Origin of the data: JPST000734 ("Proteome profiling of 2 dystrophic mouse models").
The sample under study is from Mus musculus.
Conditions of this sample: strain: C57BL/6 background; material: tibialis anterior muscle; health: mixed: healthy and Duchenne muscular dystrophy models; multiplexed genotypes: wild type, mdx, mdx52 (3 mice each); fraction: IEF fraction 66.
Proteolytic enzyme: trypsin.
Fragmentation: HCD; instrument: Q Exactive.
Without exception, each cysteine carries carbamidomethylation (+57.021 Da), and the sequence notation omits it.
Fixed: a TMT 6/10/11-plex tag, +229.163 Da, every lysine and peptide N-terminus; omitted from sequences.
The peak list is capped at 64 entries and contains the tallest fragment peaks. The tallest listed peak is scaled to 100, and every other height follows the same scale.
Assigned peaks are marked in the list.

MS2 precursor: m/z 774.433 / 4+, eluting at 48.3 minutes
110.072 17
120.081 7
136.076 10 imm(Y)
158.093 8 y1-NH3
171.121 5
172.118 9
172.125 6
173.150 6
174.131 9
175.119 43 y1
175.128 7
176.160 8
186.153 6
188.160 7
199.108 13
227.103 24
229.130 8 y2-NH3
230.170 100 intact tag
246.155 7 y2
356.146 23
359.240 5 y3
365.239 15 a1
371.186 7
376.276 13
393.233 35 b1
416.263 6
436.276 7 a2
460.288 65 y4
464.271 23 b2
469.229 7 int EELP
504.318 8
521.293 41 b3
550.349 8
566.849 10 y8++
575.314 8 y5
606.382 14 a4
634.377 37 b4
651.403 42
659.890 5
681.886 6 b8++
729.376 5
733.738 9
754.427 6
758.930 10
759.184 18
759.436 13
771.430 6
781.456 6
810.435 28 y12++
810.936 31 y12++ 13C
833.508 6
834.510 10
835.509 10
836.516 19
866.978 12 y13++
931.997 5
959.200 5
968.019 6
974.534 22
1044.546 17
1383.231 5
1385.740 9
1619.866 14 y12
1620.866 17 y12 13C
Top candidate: YAGLKP(+15.99)EELPTCESLKDTIAR
Assignment confidence: tentative
Also possible: none
Measured neutral mass: 3093.703 Da